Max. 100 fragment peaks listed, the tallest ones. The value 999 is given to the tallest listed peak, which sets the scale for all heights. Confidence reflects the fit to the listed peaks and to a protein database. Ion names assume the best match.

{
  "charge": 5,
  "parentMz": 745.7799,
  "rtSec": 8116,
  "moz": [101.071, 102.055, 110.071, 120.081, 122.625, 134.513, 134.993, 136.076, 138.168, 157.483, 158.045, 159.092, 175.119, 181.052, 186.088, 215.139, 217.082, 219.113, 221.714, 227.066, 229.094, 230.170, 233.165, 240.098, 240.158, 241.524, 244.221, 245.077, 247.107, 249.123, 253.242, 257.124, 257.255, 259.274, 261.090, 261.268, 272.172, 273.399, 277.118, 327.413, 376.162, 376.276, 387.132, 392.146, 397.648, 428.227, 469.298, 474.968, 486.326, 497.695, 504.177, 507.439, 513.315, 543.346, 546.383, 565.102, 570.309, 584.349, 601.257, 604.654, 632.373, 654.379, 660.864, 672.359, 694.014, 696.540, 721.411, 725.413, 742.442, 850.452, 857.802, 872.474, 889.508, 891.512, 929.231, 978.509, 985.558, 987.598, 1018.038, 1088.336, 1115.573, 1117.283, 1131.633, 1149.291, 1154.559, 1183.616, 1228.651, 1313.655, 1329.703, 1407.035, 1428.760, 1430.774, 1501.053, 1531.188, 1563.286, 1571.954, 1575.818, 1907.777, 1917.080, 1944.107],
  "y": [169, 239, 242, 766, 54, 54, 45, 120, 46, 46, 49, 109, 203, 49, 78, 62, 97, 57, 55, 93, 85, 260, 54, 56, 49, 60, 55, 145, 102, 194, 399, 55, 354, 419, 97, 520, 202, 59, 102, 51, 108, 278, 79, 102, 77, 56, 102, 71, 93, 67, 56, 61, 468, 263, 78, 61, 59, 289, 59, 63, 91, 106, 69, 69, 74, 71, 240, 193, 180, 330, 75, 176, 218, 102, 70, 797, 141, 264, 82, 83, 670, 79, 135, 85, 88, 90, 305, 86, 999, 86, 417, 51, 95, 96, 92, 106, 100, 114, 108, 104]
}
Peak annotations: 175.119: y1, 513.315: y4, 584.349: y5, 721.411: y6, 850.452: y7, 978.509: y8, 1115.573: y9, 1228.651: y10, 1329.703: y11, 1428.760: y12, 1575.818: y13, 486.326: b2, 543.346: b3, 272.172: b3++, 742.442: b5, 889.508: b6, 1131.633: b8, 469.298: b2-NH3, 654.379: b4-NH3, 725.413: b5-NH3, 872.474: b6-NH3, 985.558: b7-NH3, 101.071: a1, 186.088: internal-GQ, 215.139: internal-TL, 217.082: internal-ED-CO, 219.113: internal-AF, 227.066: internal-ED-H2O, 229.094: internal-NN, 245.077: internal-ED, 249.123: internal-EF-CO, 257.124: internal-GQA, 277.118: internal-EF, 376.162: internal-NNF, 392.146: internal-FED, 102.055: imm E, 110.071: imm H, 120.081: imm F, 230.170: tag ion
Proposed peptide: QK(tmt)GQAFLEFEDEQAANNFVTLHQEHAPQIR, confident, 99%
Theoretical neutral mass: 3723.8597 Da | Precursor mass error: +0.9 ppm | Share of listed intensity explained: 60% | Cleavages seen: 16 of 29 | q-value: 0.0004 | From protein: Polypyrimidine tract-binding protein 1 (MGAL_10B090586, A0A8B6BKT4) | Observed mass: 3723.863 Da | Residues the ladder does not order: Q1-K2, Q4-A5, L7-E8, F9-N17, P27-I29

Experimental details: Biological source: Mytilus galloprovincialis. Conditions of this sample: run type: fraction series; material: gills; mixed conditions: control, solvent control (acetone) and TDCPP 10 µg/L at 7 and 28 days; extract: high pH reversed-phase peptide fraction; fraction: fraction 4. Digested with trypsin. The instrument in this experiment was LTQ Orbitrap Elite.